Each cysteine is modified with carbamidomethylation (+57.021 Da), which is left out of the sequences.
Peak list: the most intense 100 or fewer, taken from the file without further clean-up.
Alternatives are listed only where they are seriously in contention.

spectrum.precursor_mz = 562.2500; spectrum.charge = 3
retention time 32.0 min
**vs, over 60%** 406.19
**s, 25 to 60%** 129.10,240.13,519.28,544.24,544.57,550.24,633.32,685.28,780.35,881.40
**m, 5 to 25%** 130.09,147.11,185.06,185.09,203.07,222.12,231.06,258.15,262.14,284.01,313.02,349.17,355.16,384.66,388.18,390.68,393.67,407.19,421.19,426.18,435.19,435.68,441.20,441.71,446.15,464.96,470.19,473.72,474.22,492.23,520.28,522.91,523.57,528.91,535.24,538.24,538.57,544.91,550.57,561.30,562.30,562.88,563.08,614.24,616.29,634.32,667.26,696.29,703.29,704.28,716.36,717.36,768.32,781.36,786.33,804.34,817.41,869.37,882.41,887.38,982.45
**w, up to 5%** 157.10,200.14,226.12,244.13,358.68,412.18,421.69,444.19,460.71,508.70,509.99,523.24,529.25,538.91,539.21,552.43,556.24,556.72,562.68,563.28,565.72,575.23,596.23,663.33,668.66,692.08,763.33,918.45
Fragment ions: 147.11 (y1), 262.14 (y2), 349.17 (y3), 406.19 (y4), 519.28 (y5), 633.32 (y6), 780.35 (y7), 390.68 (y7^2), 881.40 (y8), 441.20 (y8^2), 982.45 (y9), 258.15 (b2), 575.23 (b5), 703.29 (b7), 804.34 (b8), 129.10 (y1-18), 130.09 (y1-17), 244.13 (y2-18), 388.18 (y4-18), 616.29 (y6-17), 716.36 (y7-64), 763.33 (y7-17), 358.68 (y7-64^2), 817.41 (y8-64), 918.45 (y9-64), 240.13 (b2-18), 355.16 (b3-18), 470.19 (b4-18), 614.24 (b6-18), 685.28 (b7-18), 786.33 (b8-18), 393.67 (b8-18^2), 887.38 (b9-18), 444.19 (b9-18^2), 556.24 (precursor-18^3), 185.06 (internal DS-18), 203.07 (internal DS), 231.06 (internal DD), 407.19 (y4 iso1), 441.71 (y8^2 iso1), 520.28 (y5 iso1), 634.32 (y6 iso1), 717.36 (y7-64 iso1), 781.36 (y7 iso1)
ID: EKDDSGATTM[Oxidation]NIGSDK
Assignment confidence: 99%
Alternative assignments: none close
Theoretical neutral mass: 1683.7258 Da
Intensity explained: 58%
Cleavages seen: 11 of 15
Protein match: Coiled-coil domain-containing protein 43 (CCDC43, Q96MW1)
Location: 147-162
Protein's organism: Homo sapiens
Measured neutral mass: 1683.728 Da
Order not shown by the fragments: E1-K2, D3-S5, G6-A7

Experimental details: The biological material was derived from Homo sapiens. Fragmentation type: HCD.